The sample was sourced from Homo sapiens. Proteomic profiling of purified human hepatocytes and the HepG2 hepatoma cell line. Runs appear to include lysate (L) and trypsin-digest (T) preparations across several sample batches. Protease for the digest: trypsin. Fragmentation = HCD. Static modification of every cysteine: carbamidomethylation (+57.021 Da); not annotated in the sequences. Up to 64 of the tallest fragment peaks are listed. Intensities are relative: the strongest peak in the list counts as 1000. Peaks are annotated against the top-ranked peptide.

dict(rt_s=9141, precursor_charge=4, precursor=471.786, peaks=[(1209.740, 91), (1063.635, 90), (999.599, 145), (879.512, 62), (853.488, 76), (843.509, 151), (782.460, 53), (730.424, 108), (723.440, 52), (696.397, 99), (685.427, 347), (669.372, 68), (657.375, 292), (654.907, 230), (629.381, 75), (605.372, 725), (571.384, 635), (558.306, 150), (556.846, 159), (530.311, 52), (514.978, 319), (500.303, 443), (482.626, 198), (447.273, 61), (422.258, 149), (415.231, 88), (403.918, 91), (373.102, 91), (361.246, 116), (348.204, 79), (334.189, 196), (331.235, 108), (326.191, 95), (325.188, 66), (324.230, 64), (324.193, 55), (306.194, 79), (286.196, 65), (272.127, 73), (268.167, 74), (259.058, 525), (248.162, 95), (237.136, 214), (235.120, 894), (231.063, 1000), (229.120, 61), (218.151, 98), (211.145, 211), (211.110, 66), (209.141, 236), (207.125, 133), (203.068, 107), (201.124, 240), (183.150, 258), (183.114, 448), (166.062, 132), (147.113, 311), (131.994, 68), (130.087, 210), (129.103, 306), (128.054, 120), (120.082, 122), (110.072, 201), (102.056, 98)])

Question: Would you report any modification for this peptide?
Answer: Nope.

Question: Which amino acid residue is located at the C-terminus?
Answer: Residue: lysine (K).

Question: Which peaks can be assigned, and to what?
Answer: y1 +K = 147.113 | y2 +A = 218.151 | y3 +L = 331.235 | y6 +QRD = 730.424 | y7 +I = 843.509 | y7++ = 422.258 | y9 +GV = 999.599 | y9++ = 500.303 | y10++ +L = 556.846 | y11 +P = 1209.740 | y11++ = 605.372 | y11+++ = 403.918 | y12++ +V = 654.907 | y13++ +H = 723.440 | y13+++ = 482.626 | y14+++ +P = 514.978 | b2 +EV = 229.120 | y1-H2O = 129.103 | y1-NH3 = 130.087 | b2-H2O = 211.110 | b3-H2O = 324.193 | b5-H2O = 558.306 | b6-H2O = 657.375 | a1 = 102.056 | a2 = 201.124 | internal PLG = 268.167 | internal PHV = 334.189 | internal LPH = 348.204 | internal VLPH = 447.273 | Imm-H = 110.072

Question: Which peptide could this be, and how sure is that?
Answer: EVLPHVPLGVIQRDLAK
Estimated confidence: 0.99

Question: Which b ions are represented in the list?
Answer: b2.

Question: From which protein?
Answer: Lipid droplet-regulating VLDL assembly factor AUP1 (AUP1, Q9Y679), residues 306 to 322.

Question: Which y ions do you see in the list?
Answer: y1, y2, y3, y6, y7, y9, y10, y11, y12, y13 and y14.

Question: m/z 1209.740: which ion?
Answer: m/z 1209.740 represents y11, namely the last 11 residues (PLGVIQRDLAK), charge 1+.